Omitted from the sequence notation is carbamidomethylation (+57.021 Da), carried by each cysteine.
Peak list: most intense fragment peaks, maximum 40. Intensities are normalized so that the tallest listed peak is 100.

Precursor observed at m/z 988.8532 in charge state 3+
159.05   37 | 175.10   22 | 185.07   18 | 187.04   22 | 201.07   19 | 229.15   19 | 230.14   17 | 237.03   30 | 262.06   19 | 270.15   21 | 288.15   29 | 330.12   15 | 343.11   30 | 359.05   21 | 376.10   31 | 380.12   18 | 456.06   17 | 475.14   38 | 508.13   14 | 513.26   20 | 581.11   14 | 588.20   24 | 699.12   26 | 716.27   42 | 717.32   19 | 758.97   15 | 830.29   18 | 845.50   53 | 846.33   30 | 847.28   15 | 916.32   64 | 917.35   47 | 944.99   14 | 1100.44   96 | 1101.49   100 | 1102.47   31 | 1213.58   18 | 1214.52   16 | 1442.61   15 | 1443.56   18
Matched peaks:
175.10,y1 +R
262.06,y2 +S
376.10,y3 +N
475.14,y4 +V
588.20,y5 +I
716.27,y6 +Q
845.50,y7 +E
916.32,y8 +A
1100.44,y10 +IA
1213.58,y11 +I
1442.61,y13 +DN
187.04,b2 +SV
288.15,b3 +T
270.15,b3-H2O
159.05,a2
359.05,y3-NH3 or y6²⁺
717.32,y6 13C
846.33,y7 13C
917.35,y8 13C
1214.52,y11 13C
Possible peptides:
1. SVTYDQTATTVELLDNIIAAEQIVNSR, probability 99%
Calculated mass: 2963.5088 Da | Error: +9.8 ppm | Share of listed intensity explained: 59% | Bond coverage: 13 of 26 | Source protein: Uncharacterized protein ORF83 (ORF83, F1D1A5) | Location: 58-84

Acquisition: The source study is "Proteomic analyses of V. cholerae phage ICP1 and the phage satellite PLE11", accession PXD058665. Organisms in this study: Vibrio cholerae O1 biovar El Tor str. N16961 and Vibrio phage ICP1_2006_E. Conditions of this sample: strain: ICP1_2006_Dha_E deltaCRISPR deltacas2-3; material: purified ICP1 virions; genotype: PLE-negative host; treatment: infection with ICP1_2006_Dha_E deltaCRISPR deltacas2-3 at MOI 2.5. The protease used was trypsin. The spectra come from Orbitrap Fusion Lumos, and fragmentation was by HCD. Fragment m/z values are accurate only to about 0.5.